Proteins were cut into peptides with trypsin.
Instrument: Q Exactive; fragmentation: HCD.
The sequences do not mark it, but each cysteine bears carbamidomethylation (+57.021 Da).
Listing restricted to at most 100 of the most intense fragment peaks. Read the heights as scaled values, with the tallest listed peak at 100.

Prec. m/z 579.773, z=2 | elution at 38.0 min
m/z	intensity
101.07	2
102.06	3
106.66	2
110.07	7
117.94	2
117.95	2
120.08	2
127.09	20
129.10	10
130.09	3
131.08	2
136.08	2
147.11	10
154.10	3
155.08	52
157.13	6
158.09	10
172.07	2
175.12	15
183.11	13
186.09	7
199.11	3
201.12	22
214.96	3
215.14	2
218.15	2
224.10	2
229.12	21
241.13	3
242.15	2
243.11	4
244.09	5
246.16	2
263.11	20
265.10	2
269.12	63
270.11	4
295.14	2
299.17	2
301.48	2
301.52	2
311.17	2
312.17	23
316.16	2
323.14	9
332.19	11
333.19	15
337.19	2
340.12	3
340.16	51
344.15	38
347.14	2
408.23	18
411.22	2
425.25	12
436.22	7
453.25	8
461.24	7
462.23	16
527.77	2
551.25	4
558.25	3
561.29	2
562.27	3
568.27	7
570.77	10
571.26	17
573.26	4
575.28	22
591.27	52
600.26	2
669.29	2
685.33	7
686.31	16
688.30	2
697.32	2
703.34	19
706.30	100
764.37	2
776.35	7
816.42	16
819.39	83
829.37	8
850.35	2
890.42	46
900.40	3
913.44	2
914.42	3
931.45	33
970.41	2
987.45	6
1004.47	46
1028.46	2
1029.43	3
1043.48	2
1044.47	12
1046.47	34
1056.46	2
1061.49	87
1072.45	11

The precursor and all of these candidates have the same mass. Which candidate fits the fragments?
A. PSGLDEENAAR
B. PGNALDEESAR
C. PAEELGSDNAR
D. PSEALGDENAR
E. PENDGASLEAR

Option B: PGNALDEESAR. Matched b and y ions: 3 for A, 16 for B, 4 for C, 3 for D and 3 for E.

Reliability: 0.99
Assigned peaks: 102.06 E immonium, 127.09 a2, 155.08 b2, 158.09 y1-NH3, 172.07 internal-GN, 175.12 y1, 186.09 internal-NA, 201.12 internal-LD-CO, 229.12 internal-LD, 241.13 a3, 243.11 internal-GNA, 246.16 y2, 269.12 b3, 299.17 internal-NAL, 312.17 a4, 316.16 y3-NH3, 323.14 b4-NH3, 333.19 y3, 340.16 b4, 425.25 a5, 436.22 b5-NH3, 453.25 b5, 462.23 y4, 551.25 b6-NH3, 568.27 b6, 570.77 parent-H2O²⁺, 571.26 parent-NH3²⁺, 573.26 y5-H2O, 591.27 y5, 688.30 y6-H2O, 697.32 b7, 706.30 y6, 819.39 y7, 890.42 y8, 1004.47 y9, 1043.48 y10-H2O, 1044.47 y10-NH3, 1061.49 y10